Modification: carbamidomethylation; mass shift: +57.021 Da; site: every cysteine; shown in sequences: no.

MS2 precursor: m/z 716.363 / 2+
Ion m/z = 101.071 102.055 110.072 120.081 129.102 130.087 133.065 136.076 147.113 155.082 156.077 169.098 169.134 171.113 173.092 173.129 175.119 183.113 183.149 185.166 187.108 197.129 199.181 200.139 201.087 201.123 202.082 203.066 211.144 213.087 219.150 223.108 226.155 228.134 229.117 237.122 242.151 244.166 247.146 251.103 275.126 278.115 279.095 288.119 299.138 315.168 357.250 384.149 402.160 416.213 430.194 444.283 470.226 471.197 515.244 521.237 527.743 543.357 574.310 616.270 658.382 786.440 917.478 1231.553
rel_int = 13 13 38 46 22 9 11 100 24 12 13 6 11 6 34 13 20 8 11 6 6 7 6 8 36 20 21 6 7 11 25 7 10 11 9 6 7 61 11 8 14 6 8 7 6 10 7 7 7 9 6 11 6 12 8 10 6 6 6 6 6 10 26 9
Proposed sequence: AESNIMQDVSLPK
P(correct): 99%
Modified residues: none
Molecular formula: C60H102N16O22S
Calculated monoisotopic mass: 1430.7075 Da
Cleavages seen: 11 of 12
Precursor neutral mass: 1430.711 Da
Peak annotations: [(147.113, "y1"), (244.166, "y2"), (357.250, "y3"), (444.283, "y4"), (543.357, "y5"), (658.382, "y6"), (786.440, "y7"), (917.478, "y8"), (201.087, "b2"), (288.119, "b3"), (402.160, "b4"), (515.244, "b5"), (129.102, "y1-H2O"), (130.087, "y1-NH3"), (226.155, "y2-H2O"), (384.149, "b4-H2O"), (173.092, "a2"), (315.168, "internal SNI"), (430.194, "internal QDVS"), (101.071, "immonium Q"), (102.055, "immonium E")]

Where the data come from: Organisms in this study: Caenorhabditis elegans and Homo sapiens. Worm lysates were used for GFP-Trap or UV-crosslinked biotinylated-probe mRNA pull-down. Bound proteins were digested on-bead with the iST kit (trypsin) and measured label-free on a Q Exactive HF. Protein cleavage by trypsin. The instrument in this experiment was Q Exactive HF; ions were fragmented by HCD.